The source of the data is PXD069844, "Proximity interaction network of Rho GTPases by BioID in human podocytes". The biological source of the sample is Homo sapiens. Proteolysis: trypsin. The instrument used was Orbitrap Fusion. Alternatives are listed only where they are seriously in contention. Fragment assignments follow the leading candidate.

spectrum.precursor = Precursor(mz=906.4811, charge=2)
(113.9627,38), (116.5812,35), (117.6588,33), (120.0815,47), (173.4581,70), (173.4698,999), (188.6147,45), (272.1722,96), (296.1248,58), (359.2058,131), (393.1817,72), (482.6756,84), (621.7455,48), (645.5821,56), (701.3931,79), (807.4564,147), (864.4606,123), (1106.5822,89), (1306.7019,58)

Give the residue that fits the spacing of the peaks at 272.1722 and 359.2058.
Observed difference: 87.0336. Matching residue: serine (S). Residue mass: 87.0320.

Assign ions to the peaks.
272.1722 -> y2, 359.2058 -> y3, 701.3931 -> y6, 864.4606 -> y7, 1106.5822 -> y9, 1306.7019 -> y11, 807.4564 -> y14²⁺, 296.1248 -> b3, 393.1817 -> b4

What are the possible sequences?
[-17.0265]-QSPPLSLEIYQTLSPR (confident)